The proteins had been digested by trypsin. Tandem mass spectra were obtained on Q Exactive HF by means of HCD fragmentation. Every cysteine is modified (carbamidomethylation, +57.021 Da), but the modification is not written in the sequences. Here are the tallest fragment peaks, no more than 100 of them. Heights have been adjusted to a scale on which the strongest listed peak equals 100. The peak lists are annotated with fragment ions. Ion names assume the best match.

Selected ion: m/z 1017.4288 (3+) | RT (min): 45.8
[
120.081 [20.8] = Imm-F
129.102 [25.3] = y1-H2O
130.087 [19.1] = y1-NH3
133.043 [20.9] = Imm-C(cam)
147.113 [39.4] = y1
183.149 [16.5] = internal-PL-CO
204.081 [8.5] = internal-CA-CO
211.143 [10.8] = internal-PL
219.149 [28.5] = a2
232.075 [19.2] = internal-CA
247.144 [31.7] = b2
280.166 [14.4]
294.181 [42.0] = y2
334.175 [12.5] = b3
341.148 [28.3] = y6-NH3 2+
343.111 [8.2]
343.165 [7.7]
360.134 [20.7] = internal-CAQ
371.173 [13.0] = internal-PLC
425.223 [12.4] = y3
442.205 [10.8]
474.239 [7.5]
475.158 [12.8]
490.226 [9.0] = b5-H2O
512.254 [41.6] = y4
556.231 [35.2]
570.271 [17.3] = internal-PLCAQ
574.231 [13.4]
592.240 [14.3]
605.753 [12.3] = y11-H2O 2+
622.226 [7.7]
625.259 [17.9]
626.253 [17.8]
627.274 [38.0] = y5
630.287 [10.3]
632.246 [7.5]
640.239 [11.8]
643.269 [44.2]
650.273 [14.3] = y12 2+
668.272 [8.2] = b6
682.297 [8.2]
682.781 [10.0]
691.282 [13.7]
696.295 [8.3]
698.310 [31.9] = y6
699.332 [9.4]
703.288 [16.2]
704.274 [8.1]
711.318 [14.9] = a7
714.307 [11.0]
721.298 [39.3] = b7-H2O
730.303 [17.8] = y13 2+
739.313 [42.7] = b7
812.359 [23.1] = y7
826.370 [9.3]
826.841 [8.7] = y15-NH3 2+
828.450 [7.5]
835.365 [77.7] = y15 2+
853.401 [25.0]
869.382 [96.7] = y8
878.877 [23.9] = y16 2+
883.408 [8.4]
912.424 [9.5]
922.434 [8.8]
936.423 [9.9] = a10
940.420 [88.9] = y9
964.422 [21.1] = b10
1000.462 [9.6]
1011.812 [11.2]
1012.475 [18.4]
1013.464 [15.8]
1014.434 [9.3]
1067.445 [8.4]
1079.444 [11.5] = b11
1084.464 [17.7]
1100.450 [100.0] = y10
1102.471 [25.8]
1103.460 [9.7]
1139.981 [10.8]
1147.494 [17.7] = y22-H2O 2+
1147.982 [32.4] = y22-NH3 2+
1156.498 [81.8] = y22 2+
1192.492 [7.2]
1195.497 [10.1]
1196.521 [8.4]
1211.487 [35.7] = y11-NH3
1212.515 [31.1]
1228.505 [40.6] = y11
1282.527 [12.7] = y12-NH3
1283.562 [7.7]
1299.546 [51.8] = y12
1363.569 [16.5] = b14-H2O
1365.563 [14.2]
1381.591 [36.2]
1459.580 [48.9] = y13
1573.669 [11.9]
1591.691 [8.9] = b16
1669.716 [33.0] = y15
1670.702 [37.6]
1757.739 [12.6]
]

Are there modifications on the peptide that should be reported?
No reportable modification.

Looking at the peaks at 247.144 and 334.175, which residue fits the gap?
Observed 87.031, residue mass 87.032, matched to serine (S).

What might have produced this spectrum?
VFSSSCAPGADTNSPLCAQCAGNADSMFK
Match confidence: confident, 99%

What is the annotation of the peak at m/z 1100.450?
The ion at m/z 1100.450 is y10, corresponding to the last 10 residues (CAGNADSMFK), charge 1+.